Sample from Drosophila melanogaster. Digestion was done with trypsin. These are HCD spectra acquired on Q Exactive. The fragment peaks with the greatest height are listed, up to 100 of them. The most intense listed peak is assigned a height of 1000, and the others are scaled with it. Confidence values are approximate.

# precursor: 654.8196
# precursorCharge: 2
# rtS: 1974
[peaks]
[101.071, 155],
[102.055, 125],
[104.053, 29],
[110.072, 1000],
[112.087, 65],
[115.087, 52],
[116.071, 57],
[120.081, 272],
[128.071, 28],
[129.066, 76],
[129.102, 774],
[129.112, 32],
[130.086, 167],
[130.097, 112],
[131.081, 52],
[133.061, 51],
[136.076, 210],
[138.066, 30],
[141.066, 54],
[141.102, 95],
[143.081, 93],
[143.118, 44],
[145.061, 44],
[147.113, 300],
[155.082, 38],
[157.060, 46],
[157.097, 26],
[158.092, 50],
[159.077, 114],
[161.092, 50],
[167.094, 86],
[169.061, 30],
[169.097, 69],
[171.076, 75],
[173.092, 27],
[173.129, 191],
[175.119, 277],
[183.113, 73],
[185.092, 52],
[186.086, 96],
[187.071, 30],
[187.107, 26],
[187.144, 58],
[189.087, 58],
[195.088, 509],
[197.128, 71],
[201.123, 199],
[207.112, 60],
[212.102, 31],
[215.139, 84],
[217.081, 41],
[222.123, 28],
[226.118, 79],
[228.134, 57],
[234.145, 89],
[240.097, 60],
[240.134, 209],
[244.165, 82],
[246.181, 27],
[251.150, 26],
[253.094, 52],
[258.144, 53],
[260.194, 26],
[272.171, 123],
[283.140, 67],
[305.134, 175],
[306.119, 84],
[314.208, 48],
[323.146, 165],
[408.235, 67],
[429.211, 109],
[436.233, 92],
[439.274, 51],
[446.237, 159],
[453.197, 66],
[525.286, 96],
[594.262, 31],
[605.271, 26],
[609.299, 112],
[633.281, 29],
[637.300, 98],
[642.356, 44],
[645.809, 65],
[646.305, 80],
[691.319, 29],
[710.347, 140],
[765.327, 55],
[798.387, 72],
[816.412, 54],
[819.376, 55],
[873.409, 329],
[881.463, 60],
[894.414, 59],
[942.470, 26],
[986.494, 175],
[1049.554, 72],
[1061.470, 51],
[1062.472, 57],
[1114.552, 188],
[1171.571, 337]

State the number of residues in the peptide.
11 residues in total.

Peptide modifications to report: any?
No reportable modification.

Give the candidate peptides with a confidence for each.
* HGQIYTYPSSR [high]

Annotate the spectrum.
101.071 = Imm-Q, 110.072 = Imm-H, 112.087 = Imm-R-NH3, 129.112 = Imm-R, 136.076 = Imm-Y, 157.097 = int. PS-CO, 158.092 = y1-NH3, 167.094 = a2, 175.119 = y1, 185.092 = int. PS, 186.086 = int. GQ, 195.088 = b2, 305.134 = b3-H2O, 306.119 = b3-NH3, 323.146 = b3, 408.235 = a4, 429.211 = y4-NH3, 436.233 = b4, 446.237 = y4, 609.299 = y5, 645.809 = precursor-H2O^2+, 646.305 = precursor-NH3^2+, 710.347 = y6, 873.409 = y7, 986.494 = y8, 1114.552 = y9, 1171.571 = y10

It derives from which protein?
D4, isoform A (d4, Q7K3G5), residues 82 to 92.

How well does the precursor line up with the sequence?
The m/z should be 654.8202 in theory, so the error is -0.9 ppm.